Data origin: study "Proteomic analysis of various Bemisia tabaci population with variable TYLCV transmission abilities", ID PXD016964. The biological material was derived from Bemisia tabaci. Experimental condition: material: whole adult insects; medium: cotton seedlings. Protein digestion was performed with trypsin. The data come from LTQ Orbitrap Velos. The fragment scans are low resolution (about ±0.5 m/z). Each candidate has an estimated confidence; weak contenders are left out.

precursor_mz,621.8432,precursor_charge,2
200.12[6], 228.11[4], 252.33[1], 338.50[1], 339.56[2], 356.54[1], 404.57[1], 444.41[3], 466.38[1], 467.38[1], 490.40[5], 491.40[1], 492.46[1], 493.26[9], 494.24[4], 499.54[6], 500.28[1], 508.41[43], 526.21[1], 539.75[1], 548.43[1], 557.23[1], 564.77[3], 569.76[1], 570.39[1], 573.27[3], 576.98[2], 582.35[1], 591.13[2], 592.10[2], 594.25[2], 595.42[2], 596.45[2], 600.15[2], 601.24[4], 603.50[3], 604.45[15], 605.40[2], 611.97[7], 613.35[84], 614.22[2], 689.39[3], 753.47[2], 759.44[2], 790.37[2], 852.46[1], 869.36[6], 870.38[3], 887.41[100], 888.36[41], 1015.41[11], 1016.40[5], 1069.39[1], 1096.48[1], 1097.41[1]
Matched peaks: 490.40 y5+, 689.39 y7+, 790.37 y8+, 887.41 y9+, 444.41 y9++, 1015.41 y10+, 508.41 y10++, 564.77 y11++, 228.11 b2+, 601.24 y6-NH3+, 869.36 y9-H2O+, 200.12 a2+, 491.40 y5+ 13C, 888.36 y9+ 13C, 1016.40 y10+ 13C
Sequences that fit:
* NIKPTAQGGTQK (99%)
Mods: none; Calculated mass: 1241.6728 Da; Share of listed intensity explained: 57%; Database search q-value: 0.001; Protein: Uncharacterized protein (BEMITA_LOCUS3209, A0A9P0CB43); Position in protein: 468-479; Organism: Bemisia tabaci; Measured neutral mass: 1241.672 Da; Residues whose order the peaks leave open: A6-Q7, G8-K12